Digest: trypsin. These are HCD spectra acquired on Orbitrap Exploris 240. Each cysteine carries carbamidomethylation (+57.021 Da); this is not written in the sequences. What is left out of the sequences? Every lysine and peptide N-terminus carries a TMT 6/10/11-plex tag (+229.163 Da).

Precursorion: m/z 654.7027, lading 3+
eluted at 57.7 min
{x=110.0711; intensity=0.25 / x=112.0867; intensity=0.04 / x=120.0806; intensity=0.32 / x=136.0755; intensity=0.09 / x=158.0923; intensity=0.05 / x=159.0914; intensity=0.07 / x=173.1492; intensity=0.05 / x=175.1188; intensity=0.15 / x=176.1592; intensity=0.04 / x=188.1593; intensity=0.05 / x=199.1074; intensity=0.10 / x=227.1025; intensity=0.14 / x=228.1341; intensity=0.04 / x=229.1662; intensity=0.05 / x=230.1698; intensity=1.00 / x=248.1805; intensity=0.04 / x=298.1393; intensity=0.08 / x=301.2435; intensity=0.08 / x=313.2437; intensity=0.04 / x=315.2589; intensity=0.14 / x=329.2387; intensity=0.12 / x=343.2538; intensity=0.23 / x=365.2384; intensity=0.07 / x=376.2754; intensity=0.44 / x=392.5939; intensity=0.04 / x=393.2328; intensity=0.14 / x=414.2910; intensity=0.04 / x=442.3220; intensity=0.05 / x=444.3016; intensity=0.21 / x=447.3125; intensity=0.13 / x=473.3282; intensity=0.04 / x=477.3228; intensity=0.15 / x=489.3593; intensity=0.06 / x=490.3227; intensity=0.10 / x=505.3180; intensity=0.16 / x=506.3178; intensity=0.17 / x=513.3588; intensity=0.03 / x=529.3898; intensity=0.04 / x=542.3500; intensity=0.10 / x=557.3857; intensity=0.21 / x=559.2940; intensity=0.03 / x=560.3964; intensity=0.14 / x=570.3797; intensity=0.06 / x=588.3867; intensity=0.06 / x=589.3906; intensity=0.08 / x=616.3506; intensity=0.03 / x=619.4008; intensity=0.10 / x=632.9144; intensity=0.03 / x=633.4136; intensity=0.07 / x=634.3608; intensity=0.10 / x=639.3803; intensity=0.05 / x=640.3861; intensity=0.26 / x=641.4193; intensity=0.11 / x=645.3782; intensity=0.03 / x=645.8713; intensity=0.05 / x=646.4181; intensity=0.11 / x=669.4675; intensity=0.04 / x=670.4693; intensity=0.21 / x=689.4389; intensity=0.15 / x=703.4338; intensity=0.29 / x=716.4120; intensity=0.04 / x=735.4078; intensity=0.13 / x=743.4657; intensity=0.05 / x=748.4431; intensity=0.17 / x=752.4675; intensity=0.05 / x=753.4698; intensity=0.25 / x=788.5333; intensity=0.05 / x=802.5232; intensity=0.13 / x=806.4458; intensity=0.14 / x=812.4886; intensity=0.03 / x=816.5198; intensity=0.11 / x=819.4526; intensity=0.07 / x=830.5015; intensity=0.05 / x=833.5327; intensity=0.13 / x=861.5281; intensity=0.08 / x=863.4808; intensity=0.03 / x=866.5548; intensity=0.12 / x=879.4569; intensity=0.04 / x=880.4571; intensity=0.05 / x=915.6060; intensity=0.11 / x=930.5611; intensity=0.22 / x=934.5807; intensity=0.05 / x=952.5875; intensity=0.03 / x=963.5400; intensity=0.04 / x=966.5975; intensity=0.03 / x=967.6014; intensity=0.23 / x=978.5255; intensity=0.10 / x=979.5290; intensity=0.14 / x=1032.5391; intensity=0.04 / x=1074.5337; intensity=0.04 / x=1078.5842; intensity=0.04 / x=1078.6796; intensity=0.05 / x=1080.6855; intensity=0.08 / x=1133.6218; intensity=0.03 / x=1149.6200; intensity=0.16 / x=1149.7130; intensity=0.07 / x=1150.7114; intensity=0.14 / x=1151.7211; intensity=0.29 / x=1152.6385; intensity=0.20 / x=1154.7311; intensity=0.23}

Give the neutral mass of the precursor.
The neutral mass is 1961.086 Da, from (m/z − 1.00728) × 3.

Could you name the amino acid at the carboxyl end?
Lysine (K).

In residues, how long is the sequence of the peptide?
14 residues long.

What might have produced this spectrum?
IFVGGLNPEATEEK, probability 99%

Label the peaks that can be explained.
y(1) +K 376.2754, y(2) +E 505.3180, y(3) +E 634.3608, y(4) +T 735.4078, y(5) +A 806.4458, y(7) +PE 1032.5391, b(1) +I 343.2538, b(2) +F 490.3227, b(3) +V 589.3906, b(4) +G 646.4181, b(5) +G 703.4338, b(6) +L 816.5198, b(7) +N 930.5611, y(3)-H2O 616.3506, a(1) 315.2589, int. GGL 228.1341, int. PEA 298.1393, Imm-F 120.0806, whole tag 230.1698
Probable co-eluting peptide: LTILYTK (2+), giving b(2) 444.3016, y(2) 477.3228, b(3) 557.3857, y(3) 640.3861, b(4) 670.4693, y(4) 753.4698, b(5) 833.5327, y(5) 866.5548, b(6) 934.5807, y(6) 967.6014